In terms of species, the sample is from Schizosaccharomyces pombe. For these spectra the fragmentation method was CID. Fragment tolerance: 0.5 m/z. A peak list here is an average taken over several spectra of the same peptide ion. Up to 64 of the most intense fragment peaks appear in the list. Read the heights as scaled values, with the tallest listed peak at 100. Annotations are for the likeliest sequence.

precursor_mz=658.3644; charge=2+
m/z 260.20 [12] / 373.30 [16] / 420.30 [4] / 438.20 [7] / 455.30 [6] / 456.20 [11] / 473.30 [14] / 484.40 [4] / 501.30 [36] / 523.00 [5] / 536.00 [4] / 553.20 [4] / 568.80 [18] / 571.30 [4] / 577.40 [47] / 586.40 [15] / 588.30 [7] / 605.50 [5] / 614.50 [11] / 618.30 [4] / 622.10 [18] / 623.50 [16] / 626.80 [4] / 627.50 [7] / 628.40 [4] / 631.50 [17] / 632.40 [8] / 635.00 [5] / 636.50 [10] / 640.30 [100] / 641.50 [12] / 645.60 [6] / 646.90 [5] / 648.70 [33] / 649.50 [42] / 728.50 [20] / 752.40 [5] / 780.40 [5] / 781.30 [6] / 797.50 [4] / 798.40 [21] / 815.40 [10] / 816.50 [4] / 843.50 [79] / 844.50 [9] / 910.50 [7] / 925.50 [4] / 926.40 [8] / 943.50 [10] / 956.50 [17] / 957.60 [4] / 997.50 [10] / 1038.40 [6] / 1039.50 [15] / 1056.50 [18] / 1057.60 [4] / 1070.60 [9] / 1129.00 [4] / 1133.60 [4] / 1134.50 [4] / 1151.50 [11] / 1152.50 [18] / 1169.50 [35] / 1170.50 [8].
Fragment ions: 260.20 (y(2)) | 373.30 (y(3)) | 455.30 (b(5)-H2O) | 456.20 (b(5)-NH3) | 473.30 (b(5)) | 484.40 (y(4)-NH3) | 501.30 (y(4)) | 536.00 (y(9)(2+)) | 571.30 (b(6)-NH3) | 577.40 (y(10)-H2O(2+)) | 586.40 (y(10)(2+)) | 588.30 (b(6)) | 614.50 (y(5)) | 649.50 (prec-H2O(2+)) | 728.50 (y(6)) | 797.50 (b(8)-H2O) | 798.40 (b(8)-NH3) | 815.40 (b(8)) | 816.50 (b(8) 13C) | 843.50 (y(7)) | 844.50 (y(7) 13C) | 925.50 (b(9)-H2O) | 926.40 (b(9)-NH3) | 943.50 (b(9)) | 956.50 (y(8)) | 957.60 (y(8) 13C) | 1039.50 (b(10)-NH3) | 1056.50 (b(10)) | 1057.60 (b(10) 13C) | 1070.60 (y(9)) | 1152.50 (b(11)-NH3) | 1169.50 (b(11)) | 1170.50 (b(11) 13C)
Assignment: GSTNLDNIQIIK
Match confidence: 0.99
Theoretical neutral mass: 1314.7143 Da | Backbone bonds with an ion: 10 of 11 | Order not fixed by the main ion series: G1-S2